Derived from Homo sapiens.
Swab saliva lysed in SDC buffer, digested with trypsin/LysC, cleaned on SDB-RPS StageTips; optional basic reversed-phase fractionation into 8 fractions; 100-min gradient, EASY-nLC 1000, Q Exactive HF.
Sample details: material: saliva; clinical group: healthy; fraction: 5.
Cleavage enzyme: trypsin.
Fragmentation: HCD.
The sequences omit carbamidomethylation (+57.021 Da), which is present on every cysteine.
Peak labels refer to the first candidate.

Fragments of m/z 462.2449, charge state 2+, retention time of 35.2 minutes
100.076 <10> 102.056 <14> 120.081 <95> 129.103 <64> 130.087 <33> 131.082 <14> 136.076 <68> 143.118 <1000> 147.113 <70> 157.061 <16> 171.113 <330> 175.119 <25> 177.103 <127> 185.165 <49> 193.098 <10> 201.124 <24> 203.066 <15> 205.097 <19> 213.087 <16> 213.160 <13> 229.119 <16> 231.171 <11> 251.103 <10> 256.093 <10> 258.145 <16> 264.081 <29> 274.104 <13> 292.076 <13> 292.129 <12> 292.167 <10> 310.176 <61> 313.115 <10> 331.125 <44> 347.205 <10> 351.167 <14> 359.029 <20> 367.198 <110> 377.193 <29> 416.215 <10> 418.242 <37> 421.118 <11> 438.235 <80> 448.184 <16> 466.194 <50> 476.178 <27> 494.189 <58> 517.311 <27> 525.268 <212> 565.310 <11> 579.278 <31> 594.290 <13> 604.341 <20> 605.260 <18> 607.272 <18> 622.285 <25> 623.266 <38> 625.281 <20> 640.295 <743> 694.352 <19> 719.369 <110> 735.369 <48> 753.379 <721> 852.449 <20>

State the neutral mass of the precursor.
922.475 Da, the result of (m/z minus 1.00728) times 2.

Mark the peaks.
| m/z | ion |
|---|---|
| 129.103 | y(1)-H2O |
| 130.087 | y(1)-NH3 |
| 136.076 | Y immonium |
| 143.118 | a(2) |
| 147.113 | y(1) |
| 171.113 | b(2) |
| 185.165 | internal VI-CO |
| 201.124 | internal IN(deam)-CO |
| 203.066 | internal N(deam)S |
| 213.160 | internal VI |
| 229.119 | internal IN(deam) |
| 256.093 | internal N(deam)SA-H2O |
| 274.104 | internal N(deam)SA |
| 292.129 | internal AGY |
| 292.167 | y(2)-H2O |
| 310.176 | y(2) |
| 331.125 | internal N(deam)SAG |
| 367.198 | y(3) |
| 377.193 | y(7)++ |
| 438.235 | y(4) |
| 525.268 | y(5) |
| 622.285 | y(6)-H2O |
| 623.266 | y(6)-NH3 |
| 640.295 | y(6) |
| 735.369 | y(7)-H2O |
| 753.379 | y(7) |
| 852.449 | y(8) |

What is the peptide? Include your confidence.
AVIN(deam)SAGYK
Probability: 0.99